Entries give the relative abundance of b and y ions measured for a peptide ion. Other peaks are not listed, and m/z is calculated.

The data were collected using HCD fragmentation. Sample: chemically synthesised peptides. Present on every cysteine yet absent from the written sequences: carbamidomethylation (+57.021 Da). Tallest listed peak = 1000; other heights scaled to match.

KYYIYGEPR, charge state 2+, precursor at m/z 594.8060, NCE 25
175.119; 32 y1
272.172; 368 y2
292.166; 274 b2
401.214; 32 y3
449.227; 11 y7++
455.229; 158 b3
458.236; 358 y4
530.759; 21 y8++
568.313; 221 b4
621.299; 810 y5
731.376; 95 b5
734.383; 463 y6
788.398; 11 b6
897.446; 1000 y7
917.440; 147 b7
1060.510; 737 y8

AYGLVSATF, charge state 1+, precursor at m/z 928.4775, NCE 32
166.086; 20 y1
235.108; 240 b2
267.134; 140 y2
292.129; 1000 b3
338.171; 20 y3
405.213; 320 b4
504.282; 60 b5
524.271; 20 y5
591.314; 30 b6
662.351; 20 b7

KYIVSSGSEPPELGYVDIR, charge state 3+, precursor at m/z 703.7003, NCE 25
175.119; 20 y1
288.203; 260 y2
403.230; 40 y3
405.250; 30 b3
418.237; 30 y7++
502.298; 60 y4
504.318; 70 b4
524.769; 60 b10++
531.285; 80 y9++
573.295; 20 b11++
579.811; 1000 y10++
591.350; 20 b5
637.817; 40 b12++
665.362; 80 y5
694.359; 50 b13++
722.383; 390 y6
722.870; 30 b14++
735.404; 30 b7
804.401; 30 b15++
822.436; 50 b8
835.467; 120 y7
951.478; 520 b9
964.510; 60 y8
1048.531; 20 b10
1061.563; 210 y9
1158.615; 100 y10
1274.626; 70 b12

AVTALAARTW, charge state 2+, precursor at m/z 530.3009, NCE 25
171.113; 290 b2
205.097; 80 y1
272.160; 180 b3
306.145; 100 y2
343.198; 200 b4
359.206; 90 y6++
445.248; 180 y8++
456.282; 140 b5
462.246; 110 y3
527.319; 70 b6
533.283; 460 y4
598.356; 20 b7
604.320; 1000 y5
717.404; 740 y6
754.457; 140 b8
788.441; 360 y7
855.505; 100 b9
889.489; 670 y8

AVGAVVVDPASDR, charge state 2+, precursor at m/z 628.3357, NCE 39
171.113; 170 b2
175.119; 200 y1
228.134; 490 b3
290.146; 10 y2
299.171; 230 b4
377.178; 10 y3
398.240; 60 b5
545.268; 1000 y5
660.295; 40 y6
759.363; 60 y7
858.432; 90 y8
957.500; 40 y9
1085.559; 40 y11

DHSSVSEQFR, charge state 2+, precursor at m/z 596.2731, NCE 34
175.119; 90 y1
253.093; 1000 b2
322.187; 20 y2
340.125; 140 b3
427.157; 30 b4
450.246; 60 y3
526.226; 10 b5
538.760; 100 y9++
666.321; 160 y5
765.389; 80 y6
852.421; 220 y7
939.453; 420 y8

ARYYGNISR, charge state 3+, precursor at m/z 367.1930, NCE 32
175.119; 360 y1
228.146; 610 b2
262.151; 1000 y2
375.235; 300 y3
391.209; 370 b3
489.278; 160 y4
546.299; 80 y5
554.272; 160 b4
611.294; 280 b5
725.337; 330 b6